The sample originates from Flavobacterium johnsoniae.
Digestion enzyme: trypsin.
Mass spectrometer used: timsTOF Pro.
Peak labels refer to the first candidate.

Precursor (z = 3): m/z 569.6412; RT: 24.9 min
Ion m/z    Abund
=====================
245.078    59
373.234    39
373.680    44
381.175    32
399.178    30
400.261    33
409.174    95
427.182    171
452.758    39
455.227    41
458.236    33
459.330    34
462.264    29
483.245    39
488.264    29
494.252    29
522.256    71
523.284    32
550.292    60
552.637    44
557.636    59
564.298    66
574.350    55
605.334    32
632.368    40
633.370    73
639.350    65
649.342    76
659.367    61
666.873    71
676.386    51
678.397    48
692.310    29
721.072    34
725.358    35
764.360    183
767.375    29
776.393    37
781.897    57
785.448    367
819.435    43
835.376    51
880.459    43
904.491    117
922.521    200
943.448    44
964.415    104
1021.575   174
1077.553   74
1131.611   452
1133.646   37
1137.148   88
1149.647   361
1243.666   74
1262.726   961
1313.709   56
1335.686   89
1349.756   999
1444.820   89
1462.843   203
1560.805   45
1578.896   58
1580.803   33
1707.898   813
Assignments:
245.078 → b(2)
427.182 → b(4)-H2O
452.758 → y(8)-H2O(2+)
455.227 → internal-PNDK
459.330 → y(4)
574.350 → y(5)
639.350 → internal-PNDKLA
666.873 → y(12)-NH3(2+)
785.448 → y(7)
904.491 → y(8)-H2O
922.521 → y(8)
1021.575 → y(9)
1131.611 → y(10)-H2O
1149.647 → y(10)
1262.726 → y(11)
1349.756 → y(12)
1444.820 → y(13)-H2O
1462.843 → y(13)
1560.805 → b(14)
Best match: EDLSIQVHPNDKLAK
ID confidence: very strong
Calculated mass: 1705.8999 Da; Bond coverage: 10 of 14; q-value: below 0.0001; Order not fixed by the main ion series: E1-D2, P9-N10, K12-A14